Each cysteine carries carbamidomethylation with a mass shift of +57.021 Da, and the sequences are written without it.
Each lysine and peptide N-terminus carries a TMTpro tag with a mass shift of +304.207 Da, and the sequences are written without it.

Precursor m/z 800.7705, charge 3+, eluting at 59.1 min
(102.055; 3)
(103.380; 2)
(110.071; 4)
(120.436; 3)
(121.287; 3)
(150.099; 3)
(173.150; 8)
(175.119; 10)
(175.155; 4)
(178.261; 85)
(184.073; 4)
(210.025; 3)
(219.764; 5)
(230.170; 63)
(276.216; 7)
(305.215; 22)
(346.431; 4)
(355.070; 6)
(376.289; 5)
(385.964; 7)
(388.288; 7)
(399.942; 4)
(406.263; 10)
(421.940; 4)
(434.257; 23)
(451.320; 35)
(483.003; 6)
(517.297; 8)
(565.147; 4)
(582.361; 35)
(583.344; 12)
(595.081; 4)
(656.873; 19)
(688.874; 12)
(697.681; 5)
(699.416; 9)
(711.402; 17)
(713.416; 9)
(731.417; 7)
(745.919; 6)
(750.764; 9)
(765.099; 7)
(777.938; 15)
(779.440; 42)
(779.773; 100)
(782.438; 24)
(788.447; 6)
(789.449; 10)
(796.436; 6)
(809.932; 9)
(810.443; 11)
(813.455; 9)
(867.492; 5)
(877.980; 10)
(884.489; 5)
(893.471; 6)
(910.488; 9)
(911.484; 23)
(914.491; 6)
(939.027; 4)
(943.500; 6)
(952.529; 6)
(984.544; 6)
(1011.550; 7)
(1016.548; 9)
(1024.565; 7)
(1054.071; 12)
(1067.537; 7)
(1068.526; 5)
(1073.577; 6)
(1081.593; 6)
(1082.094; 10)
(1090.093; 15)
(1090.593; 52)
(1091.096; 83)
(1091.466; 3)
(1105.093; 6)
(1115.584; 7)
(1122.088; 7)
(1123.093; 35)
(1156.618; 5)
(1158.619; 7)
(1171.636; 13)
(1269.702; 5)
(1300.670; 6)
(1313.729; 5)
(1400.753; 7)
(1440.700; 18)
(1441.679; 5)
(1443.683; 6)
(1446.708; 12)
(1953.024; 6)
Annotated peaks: Imm-E (102.055) | intact tag (305.215) | a1 (406.263) | b1 (434.257) | y1 (451.320) | b2-CH4SO (517.297) | y2 (582.361) | b6 2+ (688.874) | y3 (711.402) | precursor-CH4SO 3+ (779.440) | precursor-CH4SO 3+ isotope (779.773) | y4 (782.438) | b8 2+ (809.932) | y5-H2O (893.471) | y5 (911.484) | y6 (1024.565) | y7 (1171.636) | y8 (1300.670)
Candidate: EM(+15.99)SKEFIEAEMK
Estimated probability: 99%
Mods: oxidation on M2; Elemental formula: C87[13C]21H177N17[15N]6O32S2; Precursor mass error: -0.1 ppm; Bonds covered: 9 of 11; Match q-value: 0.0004; Protein match: NAD(P) transhydrogenase, mitochondrial (Nnt, Q61941); Taxon: Mus musculus; Observed mass: 2399.290 Da; Order not fixed by the main ion series: M2-K4

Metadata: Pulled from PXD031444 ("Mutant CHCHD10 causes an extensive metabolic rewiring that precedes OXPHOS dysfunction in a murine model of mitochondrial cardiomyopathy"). The origin of the sample is Mus musculus. Sample conditions: material: heart. Digestion was done with trypsin. Setup: Orbitrap Fusion Lumos, HCD.